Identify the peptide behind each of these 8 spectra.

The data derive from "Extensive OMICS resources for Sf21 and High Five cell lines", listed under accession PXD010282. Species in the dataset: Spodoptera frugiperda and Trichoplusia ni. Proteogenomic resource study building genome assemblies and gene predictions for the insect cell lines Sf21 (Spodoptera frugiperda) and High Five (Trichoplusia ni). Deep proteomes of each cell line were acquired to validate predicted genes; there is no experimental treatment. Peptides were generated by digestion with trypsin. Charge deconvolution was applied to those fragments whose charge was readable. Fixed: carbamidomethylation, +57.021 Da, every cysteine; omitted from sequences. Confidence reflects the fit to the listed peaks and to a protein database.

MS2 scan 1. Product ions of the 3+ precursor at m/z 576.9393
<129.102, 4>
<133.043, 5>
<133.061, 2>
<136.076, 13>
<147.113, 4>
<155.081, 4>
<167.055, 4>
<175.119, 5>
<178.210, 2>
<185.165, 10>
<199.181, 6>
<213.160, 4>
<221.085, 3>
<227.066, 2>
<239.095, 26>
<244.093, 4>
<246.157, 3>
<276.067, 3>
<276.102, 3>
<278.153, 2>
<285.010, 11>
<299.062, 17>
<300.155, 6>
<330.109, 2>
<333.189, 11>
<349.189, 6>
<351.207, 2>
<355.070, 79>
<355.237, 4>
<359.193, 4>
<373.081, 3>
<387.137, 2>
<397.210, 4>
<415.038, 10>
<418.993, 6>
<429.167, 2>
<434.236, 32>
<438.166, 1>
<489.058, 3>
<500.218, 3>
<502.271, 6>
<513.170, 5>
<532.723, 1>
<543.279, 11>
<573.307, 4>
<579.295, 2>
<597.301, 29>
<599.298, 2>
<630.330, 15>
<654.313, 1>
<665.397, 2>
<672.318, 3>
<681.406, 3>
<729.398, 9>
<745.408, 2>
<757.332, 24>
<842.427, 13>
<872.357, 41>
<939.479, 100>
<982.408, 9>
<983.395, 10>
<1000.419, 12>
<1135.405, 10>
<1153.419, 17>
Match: LLQM(+15.99)AGVQDCYTSAR (0.99)
Modified residues: oxidation on M4
Intensity explained: 38%
Bonds covered: 12 of 14
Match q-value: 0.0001
Residues the ladder does not order: L1-Q3
Peak identities: imm C(cam) (133.043) | imm Y (136.076) | y1 (175.119) | a2 (199.181) | y2 (246.157) | int M(+15.99)AG (276.102) | y3 (333.189) | b3 (355.237) | y4 (434.236) | b4 (502.271) | b5 (573.307) | y5-18 (579.295) | y5 (597.301) | b6 (630.330) | b7-64 (665.397) | b7 (729.398) | y6 (757.332) | y7 (872.357) | y8-18 (982.408) | y8-17 (983.395) | y8 (1000.419)

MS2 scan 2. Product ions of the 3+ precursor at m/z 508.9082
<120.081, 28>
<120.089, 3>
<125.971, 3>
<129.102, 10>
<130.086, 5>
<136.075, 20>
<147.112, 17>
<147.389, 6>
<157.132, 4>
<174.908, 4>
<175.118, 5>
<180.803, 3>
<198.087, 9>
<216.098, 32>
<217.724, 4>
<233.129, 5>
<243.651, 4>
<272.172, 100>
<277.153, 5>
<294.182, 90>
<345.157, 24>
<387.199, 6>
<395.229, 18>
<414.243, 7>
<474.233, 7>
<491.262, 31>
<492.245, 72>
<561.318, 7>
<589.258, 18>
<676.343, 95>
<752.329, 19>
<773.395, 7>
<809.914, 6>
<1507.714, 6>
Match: RVGTFDPYSDDPR (0.99)
Modified residues: none
Intensity explained: 46%
Bonds covered: 8 of 12
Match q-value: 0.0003
Residues the ladder does not order: R1-T4, S9-D10
Peak identities: imm F (120.081) | imm Y (136.075) | y1 (175.118) | y2 (272.172) | y3 (387.199) | b4 (414.243) | b5 (561.318) | y5 (589.258) | b6 (676.343) | y6 (752.329) | b7 (773.395)

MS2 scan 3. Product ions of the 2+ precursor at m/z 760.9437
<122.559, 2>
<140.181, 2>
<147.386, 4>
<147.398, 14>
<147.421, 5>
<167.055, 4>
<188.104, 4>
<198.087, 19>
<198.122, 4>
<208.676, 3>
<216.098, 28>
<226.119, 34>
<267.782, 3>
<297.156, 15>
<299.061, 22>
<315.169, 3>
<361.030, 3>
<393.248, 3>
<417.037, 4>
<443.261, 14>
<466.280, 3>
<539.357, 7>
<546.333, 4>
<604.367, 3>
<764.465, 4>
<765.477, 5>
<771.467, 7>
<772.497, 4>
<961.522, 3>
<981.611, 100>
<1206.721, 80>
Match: NTVPQPILSKPGAAK (0.90)
Modified residues: none
Intensity explained: 78%
Bonds covered: 5 of 14
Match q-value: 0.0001
Residues the ladder does not order: N1-T2, P4-Q5, P6-I7, L8-K10, P11-K15
Peak identities: a2 (188.104) | b2-18 (198.087) | int PQ-28 (198.122) | b2 (216.098) | int PQ (226.119) | b3-18 (297.156) | b3 (315.169) | y5 (443.261) | int PILSK (539.357) | y11-18^2 (546.333) | y8 (771.467) | y10 (981.611) | y12 (1206.721)

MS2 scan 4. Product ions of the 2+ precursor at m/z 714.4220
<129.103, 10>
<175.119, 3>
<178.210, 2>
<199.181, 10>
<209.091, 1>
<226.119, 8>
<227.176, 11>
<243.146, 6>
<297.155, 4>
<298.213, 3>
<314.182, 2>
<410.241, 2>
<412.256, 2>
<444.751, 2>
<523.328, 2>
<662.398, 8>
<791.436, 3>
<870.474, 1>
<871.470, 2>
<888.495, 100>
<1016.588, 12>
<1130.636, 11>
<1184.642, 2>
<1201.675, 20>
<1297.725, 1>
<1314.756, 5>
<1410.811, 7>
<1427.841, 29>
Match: LLANKPEGGFLIR (0.99)
Modified residues: none
Intensity explained: 87%
Bonds covered: 8 of 12
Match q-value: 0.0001
Residues the ladder does not order: G8-I12
Peak identities: y1 (175.119) | a2 (199.181) | b2 (227.176) | int NK (243.146) | b3 (298.213) | int ANK (314.182) | b4 (412.256) | y8^2 (444.751) | b5-17 (523.328) | y6 (662.398) | y7 (791.436) | y8-17 (871.470) | y8 (888.495) | y9 (1016.588) | y10 (1130.636) | y11-17 (1184.642) | y11 (1201.675) | y12-17 (1297.725) | y12 (1314.756) | p (1427.841)

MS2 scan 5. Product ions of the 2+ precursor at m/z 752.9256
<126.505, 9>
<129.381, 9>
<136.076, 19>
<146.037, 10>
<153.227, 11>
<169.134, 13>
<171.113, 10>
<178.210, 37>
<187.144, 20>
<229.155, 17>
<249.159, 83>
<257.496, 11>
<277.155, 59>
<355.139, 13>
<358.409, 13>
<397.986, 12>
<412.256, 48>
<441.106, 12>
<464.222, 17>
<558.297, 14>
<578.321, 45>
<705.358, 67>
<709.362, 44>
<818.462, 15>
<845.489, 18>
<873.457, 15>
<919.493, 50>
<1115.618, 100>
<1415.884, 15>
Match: YILPVTLPATMASK (0.90)
Modified residues: none
Intensity explained: 47%
Bonds covered: 4 of 13
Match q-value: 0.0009
Residues the ladder does not order: Y1-I2, P4-V5, T6-L7, P8-K14
Peak identities: imm Y (136.076) | a2 (249.159) | b2 (277.155) | y7 (705.358) | y9 (919.493) | y11 (1115.618)

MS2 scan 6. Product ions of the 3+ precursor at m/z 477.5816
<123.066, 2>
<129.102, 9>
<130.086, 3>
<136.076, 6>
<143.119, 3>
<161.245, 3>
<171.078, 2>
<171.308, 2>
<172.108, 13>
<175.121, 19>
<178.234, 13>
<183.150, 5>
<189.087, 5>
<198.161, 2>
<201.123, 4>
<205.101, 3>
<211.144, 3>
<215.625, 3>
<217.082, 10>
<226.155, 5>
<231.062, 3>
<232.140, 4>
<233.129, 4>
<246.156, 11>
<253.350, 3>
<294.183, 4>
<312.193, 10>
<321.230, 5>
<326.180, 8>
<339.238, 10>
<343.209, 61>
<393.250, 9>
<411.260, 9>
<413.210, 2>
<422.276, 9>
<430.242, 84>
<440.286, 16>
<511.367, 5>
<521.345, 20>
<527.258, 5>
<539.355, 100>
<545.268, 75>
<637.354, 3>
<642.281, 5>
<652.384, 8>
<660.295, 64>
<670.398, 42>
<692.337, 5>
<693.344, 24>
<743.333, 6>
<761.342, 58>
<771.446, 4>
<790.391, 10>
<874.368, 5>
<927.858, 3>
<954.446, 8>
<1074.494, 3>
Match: KPLTVMTDDSPAR (0.99)
Modified residues: none
Intensity explained: 85%
Bonds covered: 11 of 12
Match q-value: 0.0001
Residues the ladder does not order: K1-P2
Peak identities: y3^2 (172.108) | y1 (175.121) | int PL-28 (183.150) | int TD-28 (189.087) | a2 (198.161) | int TV (201.123) | int PL (211.144) | y4^2 (215.625) | int TD (217.082) | b2 (226.155) | int DD (231.062) | y2 (246.156) | int PLT-18 (294.183) | int PLT (312.193) | b3-18 (321.230) | y3-17 (326.180) | b3 (339.238) | y3 (343.209) | int PLTV (411.260) | y4-17 (413.210) | b4-18 (422.276) | y4 (430.242) | b4 (440.286) | b5-18 (521.345) | y5-18 (527.258) | b5 (539.355) | y5 (545.268) | y6-18 (642.281) | b6-18 (652.384) | y6 (660.295) | b6 (670.398) | y7-18 (743.333) | y7 (761.342) | b7 (771.446) | y8-18 (874.368) | y10-18 (1074.494)

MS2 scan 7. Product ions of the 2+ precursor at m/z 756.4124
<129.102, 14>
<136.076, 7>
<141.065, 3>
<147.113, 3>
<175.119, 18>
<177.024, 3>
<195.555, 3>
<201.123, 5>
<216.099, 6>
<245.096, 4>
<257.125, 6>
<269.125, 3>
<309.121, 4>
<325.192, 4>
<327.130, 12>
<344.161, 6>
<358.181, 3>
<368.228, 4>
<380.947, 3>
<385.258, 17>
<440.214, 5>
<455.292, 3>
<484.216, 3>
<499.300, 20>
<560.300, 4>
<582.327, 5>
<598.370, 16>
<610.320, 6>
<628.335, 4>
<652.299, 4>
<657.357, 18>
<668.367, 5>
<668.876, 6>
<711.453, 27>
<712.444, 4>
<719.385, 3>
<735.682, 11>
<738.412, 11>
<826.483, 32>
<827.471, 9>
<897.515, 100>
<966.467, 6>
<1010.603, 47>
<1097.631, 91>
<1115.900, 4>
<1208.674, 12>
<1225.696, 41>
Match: ASQQSLADIVNPLR (0.99)
Modified residues: none
Intensity explained: 74%
Bonds covered: 10 of 13
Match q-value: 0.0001
Residues the ladder does not order: A1-Q3, P12-L13
Peak identities: b2-18 (141.065) | y1 (175.119) | int SL (201.123) | int SQ (216.099) | int QQ (257.125) | b3-18 (269.125) | y3-17 (368.228) | y3 (385.258) | b5-18 (484.216) | y4 (499.300) | y5 (598.370) | y12-18^2 (668.367) | y12-17^2 (668.876) | y6 (711.453) | y7 (826.483) | y8 (897.515) | y9 (1010.603) | y10 (1097.631) | y11-17 (1208.674) | y11 (1225.696)

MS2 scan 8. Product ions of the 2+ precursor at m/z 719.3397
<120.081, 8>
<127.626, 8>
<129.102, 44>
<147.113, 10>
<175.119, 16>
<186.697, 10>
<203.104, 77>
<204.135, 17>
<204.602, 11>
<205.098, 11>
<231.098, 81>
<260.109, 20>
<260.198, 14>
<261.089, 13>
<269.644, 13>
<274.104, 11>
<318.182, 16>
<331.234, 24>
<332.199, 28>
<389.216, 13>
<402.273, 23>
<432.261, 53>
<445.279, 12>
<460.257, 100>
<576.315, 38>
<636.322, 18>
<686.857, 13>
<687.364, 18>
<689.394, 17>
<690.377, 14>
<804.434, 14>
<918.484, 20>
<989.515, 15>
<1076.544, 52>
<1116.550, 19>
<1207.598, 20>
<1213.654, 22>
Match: TEMSANDIMLQGK (0.99)
Modified residues: none
Intensity explained: 50%
Bonds covered: 11 of 12
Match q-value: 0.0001
Residues the ladder does not order: T1-E2
Peak identities: y1-18 (129.102) | y1 (147.113) | a2 (203.104) | y2 (204.135) | b2 (231.098) | int EM (261.089) | y3 (332.199) | y4 (445.279) | y5 (576.315) | y6 (689.394) | y7 (804.434) | y8 (918.484) | y9 (989.515) | y10 (1076.544) | y11 (1207.598)